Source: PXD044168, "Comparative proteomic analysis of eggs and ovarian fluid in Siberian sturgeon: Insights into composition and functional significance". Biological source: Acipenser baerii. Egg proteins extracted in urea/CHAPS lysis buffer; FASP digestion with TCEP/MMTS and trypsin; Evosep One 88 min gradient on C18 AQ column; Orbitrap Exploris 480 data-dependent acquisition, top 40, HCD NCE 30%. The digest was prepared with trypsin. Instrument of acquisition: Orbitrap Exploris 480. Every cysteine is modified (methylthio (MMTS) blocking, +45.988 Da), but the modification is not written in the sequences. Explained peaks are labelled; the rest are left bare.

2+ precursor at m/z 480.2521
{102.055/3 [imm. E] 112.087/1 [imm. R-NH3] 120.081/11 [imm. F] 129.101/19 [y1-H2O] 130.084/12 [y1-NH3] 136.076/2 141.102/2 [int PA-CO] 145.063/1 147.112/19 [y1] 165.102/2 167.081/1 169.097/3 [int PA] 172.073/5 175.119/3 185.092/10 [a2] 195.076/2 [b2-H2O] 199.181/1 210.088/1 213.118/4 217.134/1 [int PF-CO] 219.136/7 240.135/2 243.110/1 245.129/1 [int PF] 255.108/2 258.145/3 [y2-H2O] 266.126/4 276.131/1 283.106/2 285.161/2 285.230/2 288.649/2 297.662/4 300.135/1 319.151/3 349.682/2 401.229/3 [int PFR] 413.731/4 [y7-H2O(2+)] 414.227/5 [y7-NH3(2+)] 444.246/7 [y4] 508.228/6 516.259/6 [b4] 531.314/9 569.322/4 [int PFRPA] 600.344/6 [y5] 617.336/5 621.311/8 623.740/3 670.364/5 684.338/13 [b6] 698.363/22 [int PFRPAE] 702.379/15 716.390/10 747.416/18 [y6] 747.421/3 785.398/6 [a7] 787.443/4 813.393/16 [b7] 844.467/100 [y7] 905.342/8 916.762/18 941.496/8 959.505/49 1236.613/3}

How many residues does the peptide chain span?
It contains 8 residues.

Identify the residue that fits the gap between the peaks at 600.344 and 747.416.
gap=147.072; residue=phenylalanine (F); residue mass=147.068

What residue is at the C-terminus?
It is lysine (K).

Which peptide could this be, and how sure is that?
1. DPFRPAEK (99%)
Probably mixed in: GAHQNIIPASTGAAK [z=3] - b3 266.126, b5 508.228, b6 621.311, y8 702.379